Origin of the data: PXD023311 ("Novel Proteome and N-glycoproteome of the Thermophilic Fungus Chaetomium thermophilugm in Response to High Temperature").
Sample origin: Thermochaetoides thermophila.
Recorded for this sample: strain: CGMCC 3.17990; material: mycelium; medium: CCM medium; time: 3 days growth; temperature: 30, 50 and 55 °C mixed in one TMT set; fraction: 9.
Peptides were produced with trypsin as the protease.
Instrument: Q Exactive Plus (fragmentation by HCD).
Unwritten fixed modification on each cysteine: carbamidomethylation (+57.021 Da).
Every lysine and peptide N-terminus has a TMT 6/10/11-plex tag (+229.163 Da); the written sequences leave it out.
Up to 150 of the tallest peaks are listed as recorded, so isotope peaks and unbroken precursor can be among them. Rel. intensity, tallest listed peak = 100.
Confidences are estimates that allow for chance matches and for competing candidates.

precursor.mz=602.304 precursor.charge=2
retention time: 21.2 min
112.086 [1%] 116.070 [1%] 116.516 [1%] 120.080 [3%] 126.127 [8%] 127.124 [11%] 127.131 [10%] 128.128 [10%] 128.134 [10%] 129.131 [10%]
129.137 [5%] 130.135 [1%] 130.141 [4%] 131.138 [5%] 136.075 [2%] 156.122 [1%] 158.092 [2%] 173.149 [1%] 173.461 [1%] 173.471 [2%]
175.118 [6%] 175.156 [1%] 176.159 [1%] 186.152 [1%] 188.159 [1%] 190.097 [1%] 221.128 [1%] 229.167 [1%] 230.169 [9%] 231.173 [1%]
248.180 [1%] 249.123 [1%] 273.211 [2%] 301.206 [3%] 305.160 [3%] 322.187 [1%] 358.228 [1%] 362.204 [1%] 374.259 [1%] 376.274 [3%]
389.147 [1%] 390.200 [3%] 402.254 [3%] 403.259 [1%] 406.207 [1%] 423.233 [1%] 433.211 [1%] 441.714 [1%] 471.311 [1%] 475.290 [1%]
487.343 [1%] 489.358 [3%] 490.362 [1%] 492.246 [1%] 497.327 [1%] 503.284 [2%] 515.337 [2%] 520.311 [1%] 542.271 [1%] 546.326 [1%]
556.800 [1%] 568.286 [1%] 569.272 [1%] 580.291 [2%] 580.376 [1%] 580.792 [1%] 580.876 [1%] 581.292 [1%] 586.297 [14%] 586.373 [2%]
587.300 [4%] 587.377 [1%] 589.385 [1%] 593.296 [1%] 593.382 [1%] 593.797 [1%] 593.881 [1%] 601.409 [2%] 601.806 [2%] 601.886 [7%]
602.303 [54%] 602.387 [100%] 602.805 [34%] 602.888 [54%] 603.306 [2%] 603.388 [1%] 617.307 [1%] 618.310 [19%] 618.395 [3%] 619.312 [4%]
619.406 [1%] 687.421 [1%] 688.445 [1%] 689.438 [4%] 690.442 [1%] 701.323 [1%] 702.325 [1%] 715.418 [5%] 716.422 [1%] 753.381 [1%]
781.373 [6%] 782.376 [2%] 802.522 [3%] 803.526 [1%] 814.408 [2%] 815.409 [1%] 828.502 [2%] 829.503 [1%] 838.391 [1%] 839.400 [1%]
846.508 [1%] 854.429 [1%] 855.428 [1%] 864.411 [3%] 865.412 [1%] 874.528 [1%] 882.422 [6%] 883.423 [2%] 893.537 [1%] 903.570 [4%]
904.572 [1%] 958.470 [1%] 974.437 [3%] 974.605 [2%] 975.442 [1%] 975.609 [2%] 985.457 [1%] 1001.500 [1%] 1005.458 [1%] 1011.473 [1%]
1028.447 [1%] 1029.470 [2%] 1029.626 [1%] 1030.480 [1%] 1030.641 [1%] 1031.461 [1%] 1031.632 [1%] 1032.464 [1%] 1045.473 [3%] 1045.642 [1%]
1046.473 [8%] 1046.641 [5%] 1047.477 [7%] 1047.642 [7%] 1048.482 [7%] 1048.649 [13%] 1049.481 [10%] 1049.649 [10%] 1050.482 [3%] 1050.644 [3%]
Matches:
  CLDYTFR	99%
Modified residues: only the fixed ones
Chemical formula: C51[13C]4H83N12[15N]O15S
Theoretical neutral mass: 1202.5957 Da
Backbone bonds with an ion: 6 of 6
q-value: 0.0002
Protein's organism: Chaetomium thermophilum
Observed mass: 1202.593 Da
Residues the ladder does not order: none
Ions assigned: R-NH3 immonium (112.086), F immonium (120.080), reporter (126.127), reporter (127.124), reporter (127.131), reporter (128.128), reporter (128.134), reporter (129.131), reporter (129.137), reporter (130.135), reporter (130.141), reporter (131.138), Y immonium (136.075), y1-NH3 (158.092), y1 (175.118), whole tag (230.169), whole tag M+1 (231.173), y2-NH3 (305.160), y2 (322.187), a1 (362.204), b1 (390.200), y3-NH3 (406.207), y3 (423.233), a2 (475.290), b2 (503.284), y4-H2O (568.286), y4-NH3 (569.272), y4 (586.297), y4 M+1 (587.300), precursor-H2O++ (593.296), precursor-H2O++ M+1 (593.797), precursor++ (602.303), precursor++ M+1 (602.805), precursor++ M+2 (603.306), b3 (618.310), b3 M+1 (619.312), y5 (701.323), y5 M+1 (702.325), a4 (753.381), b4 (781.373), b4 M+1 (782.376), y6 (814.408), y6 M+1 (815.409), a5 (854.429), a5 M+1 (855.428), b5-H2O (864.411), b5-H2O M+1 (865.412), b5 (882.422), b5 M+1 (883.423), b6-H2O (1011.473)
Probably mixed in: ATLAELK [z=2] - y1 (376.274), b2 (402.254), y2 (489.358), b3 (515.337), b4 (586.373), y4 (689.438), b5 (715.418), y5 (802.522), b6 (828.502), y6 (903.570)